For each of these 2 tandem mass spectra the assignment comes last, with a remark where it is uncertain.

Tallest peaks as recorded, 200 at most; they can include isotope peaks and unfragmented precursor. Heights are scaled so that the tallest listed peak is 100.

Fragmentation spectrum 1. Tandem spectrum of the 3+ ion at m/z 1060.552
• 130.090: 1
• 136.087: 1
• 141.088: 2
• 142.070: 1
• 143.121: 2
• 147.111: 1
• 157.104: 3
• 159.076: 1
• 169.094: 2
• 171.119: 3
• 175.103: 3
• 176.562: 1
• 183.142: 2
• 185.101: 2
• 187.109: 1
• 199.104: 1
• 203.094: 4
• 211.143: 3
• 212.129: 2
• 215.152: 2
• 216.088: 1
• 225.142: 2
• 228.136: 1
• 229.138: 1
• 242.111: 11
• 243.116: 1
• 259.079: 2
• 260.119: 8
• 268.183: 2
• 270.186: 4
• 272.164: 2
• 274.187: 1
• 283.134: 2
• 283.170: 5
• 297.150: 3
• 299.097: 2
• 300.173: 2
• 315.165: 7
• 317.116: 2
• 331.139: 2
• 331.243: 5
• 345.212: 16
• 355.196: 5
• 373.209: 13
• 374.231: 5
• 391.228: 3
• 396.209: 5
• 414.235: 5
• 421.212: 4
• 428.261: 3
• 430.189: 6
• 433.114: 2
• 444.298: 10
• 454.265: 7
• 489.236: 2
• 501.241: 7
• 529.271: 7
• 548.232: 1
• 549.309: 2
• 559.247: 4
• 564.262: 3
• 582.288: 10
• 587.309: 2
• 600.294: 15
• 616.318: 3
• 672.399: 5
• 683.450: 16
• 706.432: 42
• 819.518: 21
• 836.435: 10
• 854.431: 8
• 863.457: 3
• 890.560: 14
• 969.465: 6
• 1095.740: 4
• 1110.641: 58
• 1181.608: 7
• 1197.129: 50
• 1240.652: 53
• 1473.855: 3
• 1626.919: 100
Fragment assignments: 706.432 y6, 819.518 y7, 890.560 y8, 1110.641 y10, 1626.919 y14, 1197.129 y22(2+), 1240.652 y23(2+), 260.119 b3, 373.209 b4, 157.104 y1-H2O, 136.087 y2-NH3(2+), 345.212 y6-NH3(2+), 242.111 b3-H2O, 355.196 b4-H2O, 454.265 b5-H2O, 175.103 a2, 159.076 TG internal, 211.143 PI internal, 270.186 GIV internal, 272.164 TGI internal, 243.116 b3-H2O+i
Match: TTGIVLDSGDGVTHTVPIYE(+14.02)GYALPHAILR
Match probability: 35%
Other contenders: n/a
Precursor neutral mass: 3178.634 Da

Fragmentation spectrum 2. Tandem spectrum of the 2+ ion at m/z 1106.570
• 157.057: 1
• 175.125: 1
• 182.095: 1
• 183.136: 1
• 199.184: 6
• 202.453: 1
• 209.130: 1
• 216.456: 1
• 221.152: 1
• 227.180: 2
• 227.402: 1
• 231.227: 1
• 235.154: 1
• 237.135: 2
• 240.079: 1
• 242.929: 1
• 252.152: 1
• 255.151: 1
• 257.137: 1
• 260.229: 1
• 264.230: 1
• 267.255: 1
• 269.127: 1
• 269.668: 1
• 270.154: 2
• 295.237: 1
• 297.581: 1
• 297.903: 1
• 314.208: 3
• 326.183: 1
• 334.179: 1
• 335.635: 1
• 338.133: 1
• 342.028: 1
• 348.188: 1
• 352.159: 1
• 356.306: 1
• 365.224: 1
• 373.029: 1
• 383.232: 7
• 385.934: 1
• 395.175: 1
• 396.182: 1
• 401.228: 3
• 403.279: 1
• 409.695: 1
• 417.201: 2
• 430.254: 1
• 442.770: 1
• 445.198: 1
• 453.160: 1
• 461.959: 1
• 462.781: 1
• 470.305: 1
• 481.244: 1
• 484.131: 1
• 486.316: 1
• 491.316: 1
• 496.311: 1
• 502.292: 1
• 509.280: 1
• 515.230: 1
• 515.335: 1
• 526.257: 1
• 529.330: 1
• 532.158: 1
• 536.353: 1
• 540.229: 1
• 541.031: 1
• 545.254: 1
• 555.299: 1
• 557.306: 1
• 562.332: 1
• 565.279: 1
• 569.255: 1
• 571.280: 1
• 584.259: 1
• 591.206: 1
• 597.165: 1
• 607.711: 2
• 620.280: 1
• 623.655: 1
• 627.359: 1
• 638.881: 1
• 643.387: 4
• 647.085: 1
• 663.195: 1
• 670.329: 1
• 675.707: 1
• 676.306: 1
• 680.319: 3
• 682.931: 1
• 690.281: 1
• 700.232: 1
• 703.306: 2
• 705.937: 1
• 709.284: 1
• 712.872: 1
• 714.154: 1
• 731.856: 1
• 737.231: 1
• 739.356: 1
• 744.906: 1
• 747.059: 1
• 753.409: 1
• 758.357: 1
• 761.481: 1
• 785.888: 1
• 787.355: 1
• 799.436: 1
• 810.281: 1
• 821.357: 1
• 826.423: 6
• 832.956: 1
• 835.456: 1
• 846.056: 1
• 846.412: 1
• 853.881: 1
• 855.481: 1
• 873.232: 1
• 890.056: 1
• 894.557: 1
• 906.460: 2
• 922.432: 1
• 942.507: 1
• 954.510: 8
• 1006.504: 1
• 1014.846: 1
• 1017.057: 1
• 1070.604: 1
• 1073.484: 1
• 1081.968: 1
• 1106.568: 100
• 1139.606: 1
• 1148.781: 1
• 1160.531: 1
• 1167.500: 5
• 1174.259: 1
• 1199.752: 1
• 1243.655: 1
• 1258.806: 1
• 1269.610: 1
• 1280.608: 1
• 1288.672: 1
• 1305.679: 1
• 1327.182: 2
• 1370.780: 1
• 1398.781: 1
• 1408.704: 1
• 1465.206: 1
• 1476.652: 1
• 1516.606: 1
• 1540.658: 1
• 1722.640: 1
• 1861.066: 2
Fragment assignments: 383.232 y3, 826.423 y7, 954.510 y8, 906.460 y15(2+), 227.180 b2, 314.208 b3, 401.228 b4, 643.387 b6, 509.280 y4-NH3, 712.872 y12-NH3(2+), 496.311 b5-H2O, 753.409 b7-H2O, 1139.606 b10-H2O, 199.184 a2, 1106.568 precursor(2+), 417.201 SSIE internal
Match: IISSIEQKEETKGNEE(+14.02)HVK
Match probability: 20%
Other contenders: IISSIEQKEETKGNE(+14.02)EHVK, 15%
Precursor neutral mass: 2211.125 Da

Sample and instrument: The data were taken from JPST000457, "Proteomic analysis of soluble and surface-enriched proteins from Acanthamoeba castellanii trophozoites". The study profiles proteins of Acanthamoeba castellanii trophozoites to find candidates for immunodiagnosis and host infection. Soluble and surface-enriched protein fractions were separated by SDS-PAGE, and excised gel bands were analysed by LC-MS/MS. Trophozoite soluble and surface-enriched protein fractions separated by SDS-PAGE; excised bands in-gel digested; peptides analysed by nanoESI LC-MS/MS. The digesting enzyme was trypsin.